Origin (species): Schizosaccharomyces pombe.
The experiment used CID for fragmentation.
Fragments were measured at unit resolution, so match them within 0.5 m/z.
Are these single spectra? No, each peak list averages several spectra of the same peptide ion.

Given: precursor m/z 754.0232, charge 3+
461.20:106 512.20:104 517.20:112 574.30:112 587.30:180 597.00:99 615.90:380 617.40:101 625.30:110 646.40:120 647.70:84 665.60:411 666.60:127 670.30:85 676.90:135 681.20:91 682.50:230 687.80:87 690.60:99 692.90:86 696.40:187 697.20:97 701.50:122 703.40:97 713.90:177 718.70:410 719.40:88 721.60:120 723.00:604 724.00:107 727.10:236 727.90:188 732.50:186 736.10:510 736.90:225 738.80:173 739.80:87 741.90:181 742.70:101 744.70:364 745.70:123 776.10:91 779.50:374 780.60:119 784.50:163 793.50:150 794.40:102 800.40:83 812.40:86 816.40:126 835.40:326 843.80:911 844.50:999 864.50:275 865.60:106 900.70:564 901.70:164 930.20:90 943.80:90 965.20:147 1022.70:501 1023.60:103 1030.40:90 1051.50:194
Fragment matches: 784.50 y_6; 587.30 y_9^2+; 615.90 y_10^2+; 665.60 y_11^2+; 723.00 y_12^2+; 779.50 y_13^2+; 843.80 y_14^2+; 900.70 y_15^2+; 965.20 y_16^2+; 1022.70 y_17^2+; 461.20 b_4; 574.30 b_5; 703.40 b_6; 816.40 b_7; 1030.40 b_9; 738.80 b_13^2+
Candidates, best first:
  DTDEIEIDVGNM[Oxidation]KPEVFHR 99%
Modifications: oxidation on M12
Chemical formula: C96H150N26O35S
Calculated monoisotopic mass: 2259.0478 Da
Explained intensity: 38%
Bonds covered: 10 of 18
Protein match: SWR1 complex bromodomain subunit bdf1 (bdf1, Q9Y7N0)
Species: Schizosaccharomyces pombe
Order taken from the database: D1-T2, N11-K13, P14-R19